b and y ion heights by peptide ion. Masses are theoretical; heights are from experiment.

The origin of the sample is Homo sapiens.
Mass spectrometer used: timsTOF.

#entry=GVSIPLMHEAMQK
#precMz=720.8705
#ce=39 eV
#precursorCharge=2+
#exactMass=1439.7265
Ion m/z	I	Ion
244.129	22	b3
275.171	100	y2
477.249	47	y4
606.292	45	y5
743.350	38	y6
874.391	57	y7
987.475	37	y8
1084.528	62	y9
1294.628	38	b12
//

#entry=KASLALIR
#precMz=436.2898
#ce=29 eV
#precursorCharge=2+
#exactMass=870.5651
Ion m/z	I	Ion
401.287	7	y3
472.324	32	y4
584.377	12	b6
585.408	20	y5
672.440	65	y6
743.477	100	y7
//

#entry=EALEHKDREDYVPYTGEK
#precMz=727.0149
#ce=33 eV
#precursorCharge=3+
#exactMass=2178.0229
Ion m/z	I	Ion
314.171	46	b3
333.177	31	y3
347.674	5	y6(2+)
434.225	66	y4
443.214	100	b4
612.286	54	b10(2+)
678.825	25	y11(2+)
693.818	52	b11(2+)
694.341	69	y6
708.367	32	b6
736.339	58	y12(2+)
743.352	40	b12(2+)
793.409	43	y7
868.916	42	y14(2+)
873.410	36	b14(2+)
933.437	50	y15(2+)
956.472	10	y8
1016.966	51	b17(2+)
//

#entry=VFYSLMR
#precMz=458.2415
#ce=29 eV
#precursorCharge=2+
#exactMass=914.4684
Ion m/z	I	Ion
247.144	42	b2
306.159	16	y2
419.243	81	y3
506.276	65	y4
669.339	100	y5
816.407	58	y6
//

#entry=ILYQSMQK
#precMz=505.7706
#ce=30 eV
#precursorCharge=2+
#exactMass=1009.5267
Ion m/z	I	Ion
275.171	18	y2
406.212	92	y3
493.244	75	y4
605.329	49	b5
621.302	39	y5
736.370	49	b6
784.366	100	y6
897.450	79	y7
//

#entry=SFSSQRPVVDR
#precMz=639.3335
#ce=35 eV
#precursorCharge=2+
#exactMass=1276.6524
Ion m/z	I	Ion
235.108	100	b2
389.214	47	y3
488.283	48	y4
585.336	21	y5
693.331	42	b6
988.521	73	b9
1103.548	39	b10
//

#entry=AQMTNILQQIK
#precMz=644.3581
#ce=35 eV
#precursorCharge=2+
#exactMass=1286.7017
Ion m/z	I	Ion
200.103	26	b2
260.197	33	y2
331.143	62	b3
388.255	15	y3
432.191	47	b4
516.314	58	y4
546.234	19	b5
629.398	22	y5
659.318	50	b6
742.482	46	y6
856.525	100	y7
957.573	39	y8
1088.613	83	y9
1141.603	49	b10
//

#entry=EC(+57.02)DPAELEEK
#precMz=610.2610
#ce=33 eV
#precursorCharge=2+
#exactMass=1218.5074
Ion m/z	I	Ion
518.282	83	y4
647.325	55	y5
718.362	36	y6
815.415	100	y7
930.441	40	y8
//

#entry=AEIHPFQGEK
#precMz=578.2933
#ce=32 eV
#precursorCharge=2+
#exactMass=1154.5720
Ion m/z	I	Ion
333.177	31	y3
451.230	31	b4
608.304	100	y5
695.351	29	b6
705.357	79	y6
955.500	27	y8
//

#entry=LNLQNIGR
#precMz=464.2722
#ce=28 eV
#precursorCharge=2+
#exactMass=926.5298
Ion m/z	I	Ion
232.140	48	y2
341.218	60	b3
345.224	81	y3
459.267	100	y4
587.326	69	y5
700.410	71	y6
814.453	46	y7
//

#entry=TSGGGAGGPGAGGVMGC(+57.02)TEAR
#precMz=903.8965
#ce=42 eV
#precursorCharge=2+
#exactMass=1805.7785
Ion m/z	I	Ion
431.188	90	b6
488.210	45	b7
545.231	10	b8
636.277	62	y5
693.298	100	y6
699.306	69	b10
770.343	67	b11
824.339	47	y7
827.364	70	b12
884.386	55	b13
923.407	77	y8
983.454	69	b14
1037.450	66	y10
1262.562	65	y13
//

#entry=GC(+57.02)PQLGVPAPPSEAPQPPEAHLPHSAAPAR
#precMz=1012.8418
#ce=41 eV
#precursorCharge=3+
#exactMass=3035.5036
Ion m/z	I	Ion
556.255	75	b5
712.345	46	b7
806.427	77	y8
838.437	69	y16(2+)
880.435	63	b9
1163.090	100	y23(2+)
1164.576	86	b23(2+)
1241.135	59	y25(2+)
//

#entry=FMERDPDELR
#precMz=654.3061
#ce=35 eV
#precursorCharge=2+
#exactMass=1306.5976
Ion m/z	I	Ion
288.203	41	y2
417.246	25	y3
532.273	4	y4
564.260	13	b4
629.325	100	y5
679.287	80	b5
744.352	11	y6
776.340	11	b6
891.367	42	b7
1020.409	29	b8
1133.493	13	b9
//

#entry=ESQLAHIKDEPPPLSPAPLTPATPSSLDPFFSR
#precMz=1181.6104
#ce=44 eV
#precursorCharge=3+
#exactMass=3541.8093
Ion m/z	I	Ion
653.341	68	y5
768.367	53	y6
779.405	21	b7
821.925	74	b15(2+)
866.949	100	y16(2+)
905.970	38	b17(2+)
907.500	51	b8
968.484	44	y8
994.510	88	y19(2+)
1061.563	40	b20(2+)
1196.631	81	y23(2+)
1522.754	7	y14
//